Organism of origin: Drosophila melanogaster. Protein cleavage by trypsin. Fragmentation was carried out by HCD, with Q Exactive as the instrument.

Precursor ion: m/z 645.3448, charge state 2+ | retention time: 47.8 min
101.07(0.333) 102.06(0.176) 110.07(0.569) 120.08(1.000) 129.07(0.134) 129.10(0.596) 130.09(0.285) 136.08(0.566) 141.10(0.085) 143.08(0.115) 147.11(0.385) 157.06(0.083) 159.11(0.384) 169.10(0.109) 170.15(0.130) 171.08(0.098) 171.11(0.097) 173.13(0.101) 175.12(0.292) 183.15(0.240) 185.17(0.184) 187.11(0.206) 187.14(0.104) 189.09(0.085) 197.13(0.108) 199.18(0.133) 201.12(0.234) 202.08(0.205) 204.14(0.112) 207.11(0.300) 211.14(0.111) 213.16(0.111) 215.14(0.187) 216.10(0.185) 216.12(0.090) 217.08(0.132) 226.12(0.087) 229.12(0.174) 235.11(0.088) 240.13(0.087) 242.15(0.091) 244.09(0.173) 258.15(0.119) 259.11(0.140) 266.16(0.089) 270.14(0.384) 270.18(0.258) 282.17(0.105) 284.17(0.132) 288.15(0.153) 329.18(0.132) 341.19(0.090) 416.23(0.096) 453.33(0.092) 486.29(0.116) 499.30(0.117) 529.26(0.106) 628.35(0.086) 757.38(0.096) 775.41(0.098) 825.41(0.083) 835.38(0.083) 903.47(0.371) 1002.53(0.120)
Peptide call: SSLVGAFVSTHGK
Conf.: 99%
Competing matches: n/a
Elemental formula: C57H92N16O18
Mass error: -1.9 ppm
Cleavages seen: 5 of 12
Fragment ions:
101.07(0.333)[?] 102.06(0.176)[?] 110.07(0.569)[Imm-H] 120.08(1.000)[Imm-F] 129.07(0.134)[?] 129.10(0.596)[y(1)-H2O] 130.09(0.285)[y(1)-NH3] 136.08(0.566)[?] 141.10(0.085)[?] 143.08(0.115)[?] 147.11(0.385)[y(1)] 157.06(0.083)[b(2)-H2O] 159.11(0.384)[?] 169.10(0.109)[?] 170.15(0.130)[?] 171.08(0.098)[?] 171.11(0.097)[?] 173.13(0.101)[?] 175.12(0.292)[?] 183.15(0.240)[?] 185.17(0.184)[?] 187.11(0.206)[y(2)-NH3] 187.14(0.104)[?] 189.09(0.085)[?] 197.13(0.108)[?] 199.18(0.133)[?] 201.12(0.234)[?] 202.08(0.205)[?] 204.14(0.112)[y(2)] 207.11(0.300)[?] 211.14(0.111)[?] 213.16(0.111)[?] 215.14(0.187)[?] 216.10(0.185)[?] 216.12(0.090)[?] 217.08(0.132)[?] 226.12(0.087)[?] 229.12(0.174)[?] 235.11(0.088)[?] 240.13(0.087)[?] 242.15(0.091)[?] 244.09(0.173)[?] 258.15(0.119)[?] 259.11(0.140)[?] 266.16(0.089)[?] 270.14(0.384)[b(3)-H2O] 270.18(0.258)[LVG internal] 282.17(0.105)[?] 284.17(0.132)[?] 288.15(0.153)[b(3)] 329.18(0.132)[?] 341.19(0.090)[?] 416.23(0.096)[?] 453.33(0.092)[?] 486.29(0.116)[?] 499.30(0.117)[?] 529.26(0.106)[?] 628.35(0.086)[?] 757.38(0.096)[?] 775.41(0.098)[y(7)] 825.41(0.083)[?] 835.38(0.083)[?] 903.47(0.371)[y(9)] 1002.53(0.120)[y(10)]